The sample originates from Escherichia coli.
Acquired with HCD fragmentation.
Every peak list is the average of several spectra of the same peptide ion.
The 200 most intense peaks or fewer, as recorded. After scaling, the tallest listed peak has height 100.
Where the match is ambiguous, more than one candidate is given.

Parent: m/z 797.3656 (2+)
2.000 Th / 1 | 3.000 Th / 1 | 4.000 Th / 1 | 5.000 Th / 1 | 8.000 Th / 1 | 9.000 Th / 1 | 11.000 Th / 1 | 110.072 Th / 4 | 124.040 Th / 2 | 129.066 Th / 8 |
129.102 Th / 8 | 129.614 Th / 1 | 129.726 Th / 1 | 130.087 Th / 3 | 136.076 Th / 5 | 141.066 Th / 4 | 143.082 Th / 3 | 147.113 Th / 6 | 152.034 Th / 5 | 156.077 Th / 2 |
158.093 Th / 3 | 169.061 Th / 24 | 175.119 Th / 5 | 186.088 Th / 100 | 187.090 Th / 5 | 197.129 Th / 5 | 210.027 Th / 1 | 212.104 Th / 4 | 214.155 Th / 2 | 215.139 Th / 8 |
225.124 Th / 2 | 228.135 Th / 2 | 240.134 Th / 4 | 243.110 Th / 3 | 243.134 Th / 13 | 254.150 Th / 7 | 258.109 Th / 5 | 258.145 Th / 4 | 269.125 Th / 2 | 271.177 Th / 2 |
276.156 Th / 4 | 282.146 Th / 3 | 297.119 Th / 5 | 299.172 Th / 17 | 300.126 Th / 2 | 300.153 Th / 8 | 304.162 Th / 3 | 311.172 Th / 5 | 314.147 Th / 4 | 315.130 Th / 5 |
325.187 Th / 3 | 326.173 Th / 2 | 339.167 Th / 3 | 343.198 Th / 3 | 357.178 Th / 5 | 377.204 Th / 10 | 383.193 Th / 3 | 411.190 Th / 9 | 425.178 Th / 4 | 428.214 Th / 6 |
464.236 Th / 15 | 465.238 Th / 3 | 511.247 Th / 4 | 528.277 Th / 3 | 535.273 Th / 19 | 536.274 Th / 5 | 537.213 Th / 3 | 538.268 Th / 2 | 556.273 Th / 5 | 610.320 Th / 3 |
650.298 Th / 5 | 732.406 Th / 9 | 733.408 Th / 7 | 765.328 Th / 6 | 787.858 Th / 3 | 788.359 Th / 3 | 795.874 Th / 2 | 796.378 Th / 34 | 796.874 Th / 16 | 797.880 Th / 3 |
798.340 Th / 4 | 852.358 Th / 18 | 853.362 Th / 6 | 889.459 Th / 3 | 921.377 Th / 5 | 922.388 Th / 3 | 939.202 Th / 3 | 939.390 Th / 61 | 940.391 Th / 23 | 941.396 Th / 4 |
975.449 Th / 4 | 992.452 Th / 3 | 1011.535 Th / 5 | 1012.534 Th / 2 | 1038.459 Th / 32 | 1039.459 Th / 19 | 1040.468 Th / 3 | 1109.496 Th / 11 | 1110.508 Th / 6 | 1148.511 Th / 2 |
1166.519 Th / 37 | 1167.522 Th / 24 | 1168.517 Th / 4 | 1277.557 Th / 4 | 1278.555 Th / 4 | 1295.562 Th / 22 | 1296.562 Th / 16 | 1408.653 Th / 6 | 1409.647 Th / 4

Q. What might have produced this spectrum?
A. GQIEGAVSSS[+27.9949]DASTEK
Est. probability: 0.95
Other contenders: GQIEGAVSS[+27.9949]SDASTEK (confidence 0.05)
Localization is not certain.

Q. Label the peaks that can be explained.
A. 129.066 (internal-GA); 129.102 (y1-H2O); 130.087 (y1-NH3); 147.113 (y1); 158.093 (a2); 169.061 (b2-NH3); 186.088 (b2); 187.090 (b2 isotope); 215.139 (internal-IE-CO); 225.124 (internal-IE-H2O); 228.135 (internal-GAV); 243.134 (internal-IE); 258.109 (internal-EGA); 258.145 (y2-H2O); 271.177 (a3); 276.156 (y2); 282.146 (b3-NH3); 299.172 (b3); 300.153 (internal-IEG); 357.178 (internal-EGAV); 377.204 (y3); 411.190 (b4-NH3); 428.214 (b4); 464.236 (y4); 465.238 (y4 isotope); 528.277 (a6); 535.273 (y5); 536.274 (y5 isotope); 538.268 (b6-H2O); 556.273 (b6); 650.298 (y6); 765.328 (y7); 852.358 (y8); 853.362 (y8 isotope); 921.377 (y9-H2O); 922.388 (y9-H2O isotope); 939.390 (y9); 940.391 (y9 isotope); 941.396 (y9 2nd isotope); 1038.459 (y10); 1039.459 (y10 isotope); 1040.468 (y10 2nd isotope); 1109.496 (y11); 1110.508 (y11 isotope); 1148.511 (y12-H2O); 1166.519 (y12); 1167.522 (y12 isotope); 1168.517 (y12 2nd isotope); 1277.557 (y13-H2O); 1278.555 (y13-H2O isotope); 1295.562 (y13); 1296.562 (y13 isotope); 1408.653 (y14); 1409.647 (y14 isotope)

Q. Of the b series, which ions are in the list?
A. b2, b3, b4 and b6.